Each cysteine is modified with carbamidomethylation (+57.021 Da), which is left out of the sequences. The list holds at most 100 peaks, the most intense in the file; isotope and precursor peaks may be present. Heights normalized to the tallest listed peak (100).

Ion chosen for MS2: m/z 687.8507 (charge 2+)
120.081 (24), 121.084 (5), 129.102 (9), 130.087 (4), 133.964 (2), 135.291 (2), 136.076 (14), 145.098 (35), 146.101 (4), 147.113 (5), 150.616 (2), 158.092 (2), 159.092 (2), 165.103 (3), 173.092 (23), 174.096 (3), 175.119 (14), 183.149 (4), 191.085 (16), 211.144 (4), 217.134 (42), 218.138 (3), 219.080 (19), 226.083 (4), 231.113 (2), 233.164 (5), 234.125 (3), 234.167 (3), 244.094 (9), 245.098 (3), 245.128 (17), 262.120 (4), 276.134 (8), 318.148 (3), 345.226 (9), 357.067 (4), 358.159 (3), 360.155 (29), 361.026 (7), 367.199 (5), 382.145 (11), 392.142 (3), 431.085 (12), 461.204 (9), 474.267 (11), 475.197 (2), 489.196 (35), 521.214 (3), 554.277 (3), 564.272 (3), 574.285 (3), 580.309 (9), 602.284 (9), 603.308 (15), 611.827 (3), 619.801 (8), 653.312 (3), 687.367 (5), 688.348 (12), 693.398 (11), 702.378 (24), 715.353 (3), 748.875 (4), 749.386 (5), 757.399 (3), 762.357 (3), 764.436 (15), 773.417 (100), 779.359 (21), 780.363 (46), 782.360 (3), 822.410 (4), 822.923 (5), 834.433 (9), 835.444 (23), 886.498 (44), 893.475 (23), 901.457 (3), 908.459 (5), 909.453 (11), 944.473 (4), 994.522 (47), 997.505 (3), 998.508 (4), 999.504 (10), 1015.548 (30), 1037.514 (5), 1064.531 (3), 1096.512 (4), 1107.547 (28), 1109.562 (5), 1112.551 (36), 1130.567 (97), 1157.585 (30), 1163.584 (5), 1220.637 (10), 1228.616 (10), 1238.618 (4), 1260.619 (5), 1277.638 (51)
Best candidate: PFDEIAVEEAVR [very strong, 99%]
Mods: none
Theoretical neutral mass: 1373.6827 Da
Precursor error: +3.0 ppm
Bond coverage: 10 of 11
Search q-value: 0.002
Cleavage: one end was not made by the enzyme
Interpreted peaks: 175.119 y1 | 345.226 y3 | 474.267 y4 | 603.308 y5 | 702.378 y6 | 773.417 y7 | 886.498 y8 | 1015.548 y9 | 1130.567 y10 | 1277.638 y11 | 245.128 b2 | 360.155 b3 | 489.196 b4 | 602.284 b5 | 158.092 y1-NH3 | 998.508 y9-NH3 | 1112.551 y10-H2O | 1260.619 y11-NH3 | 217.134 a2 | 461.204 a4 | 574.285 a5 | 358.159 int. DEI | 392.142 int. FDE | 120.081 Imm-F | 121.084 Imm-F 13C | 218.138 a2 13C

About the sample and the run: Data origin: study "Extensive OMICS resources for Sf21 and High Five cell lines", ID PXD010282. Species in the dataset: Spodoptera frugiperda and Trichoplusia ni. Experimental condition: strain: High Five; material: cells; extract: tryptic peptides, high pH reversed-phase prefractionated; method: MaxQuant Andromeda peak list, HCD FTMS. Proteins were proteolysed with trypsin. Multiply charged fragments may be listed at their singly charged m/z, since the data were charge-deconvoluted.